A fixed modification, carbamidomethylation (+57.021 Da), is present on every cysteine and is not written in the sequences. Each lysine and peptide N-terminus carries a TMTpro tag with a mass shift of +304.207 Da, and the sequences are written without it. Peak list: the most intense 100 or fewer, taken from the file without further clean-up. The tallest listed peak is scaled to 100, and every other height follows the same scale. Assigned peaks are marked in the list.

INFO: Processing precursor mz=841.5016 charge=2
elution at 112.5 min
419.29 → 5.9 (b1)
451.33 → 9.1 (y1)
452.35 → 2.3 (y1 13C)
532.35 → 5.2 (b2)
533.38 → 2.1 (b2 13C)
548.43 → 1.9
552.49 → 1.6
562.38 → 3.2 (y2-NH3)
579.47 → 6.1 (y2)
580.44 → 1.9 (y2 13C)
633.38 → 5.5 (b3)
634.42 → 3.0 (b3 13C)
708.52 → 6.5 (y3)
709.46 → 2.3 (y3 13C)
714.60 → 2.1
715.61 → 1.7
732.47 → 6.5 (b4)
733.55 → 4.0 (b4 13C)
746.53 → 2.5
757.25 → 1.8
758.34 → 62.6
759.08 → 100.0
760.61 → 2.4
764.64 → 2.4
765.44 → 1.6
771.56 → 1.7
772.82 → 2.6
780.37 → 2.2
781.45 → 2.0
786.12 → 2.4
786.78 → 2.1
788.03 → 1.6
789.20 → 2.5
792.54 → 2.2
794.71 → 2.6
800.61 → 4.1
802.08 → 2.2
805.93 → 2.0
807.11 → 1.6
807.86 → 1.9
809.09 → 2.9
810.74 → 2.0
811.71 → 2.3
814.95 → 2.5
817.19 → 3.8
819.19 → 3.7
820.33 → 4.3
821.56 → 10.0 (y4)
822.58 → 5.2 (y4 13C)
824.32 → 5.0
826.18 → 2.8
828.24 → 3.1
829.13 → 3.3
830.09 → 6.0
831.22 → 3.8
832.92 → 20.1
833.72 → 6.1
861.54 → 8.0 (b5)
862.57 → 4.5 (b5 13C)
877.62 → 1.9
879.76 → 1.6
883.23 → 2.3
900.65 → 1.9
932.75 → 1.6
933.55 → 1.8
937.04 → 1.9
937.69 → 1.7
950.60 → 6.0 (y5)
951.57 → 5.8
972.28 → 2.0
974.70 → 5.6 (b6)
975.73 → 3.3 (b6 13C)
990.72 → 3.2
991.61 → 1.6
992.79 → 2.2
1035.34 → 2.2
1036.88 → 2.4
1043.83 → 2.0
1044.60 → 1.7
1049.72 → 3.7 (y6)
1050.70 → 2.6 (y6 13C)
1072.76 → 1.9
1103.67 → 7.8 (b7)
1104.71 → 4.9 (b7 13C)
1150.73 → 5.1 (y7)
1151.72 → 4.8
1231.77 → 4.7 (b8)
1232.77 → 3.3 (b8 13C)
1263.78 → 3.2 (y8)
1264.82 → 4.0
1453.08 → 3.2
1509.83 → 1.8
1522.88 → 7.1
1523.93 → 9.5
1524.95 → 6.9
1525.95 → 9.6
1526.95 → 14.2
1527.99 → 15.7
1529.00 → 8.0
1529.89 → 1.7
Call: NLTVELEQK 99%
Modified residues: only the fixed ones
Theoretical neutral mass: 1680.9907 Da
Mass error: -1.2 ppm
Intensity explained: 26%
Bonds covered: 8 of 8
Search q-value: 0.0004
Observed mass: 1680.989 Da

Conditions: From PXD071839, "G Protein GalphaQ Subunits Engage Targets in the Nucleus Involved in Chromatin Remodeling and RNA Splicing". Sample organism: Homo sapiens. Sample details: strain: HEK293A; material: cells; extract: streptavidin pulldown of biotinylated proteins; multiplexed conditions: Galphaq(Q209L)-TurboID, Galphaq(wild type)-TurboID, TurboID-CaaX control. enzyme=trypsin. MS instrument: Orbitrap Fusion | fragmentation: CID. Fragment m/z values are accurate only to about 0.5.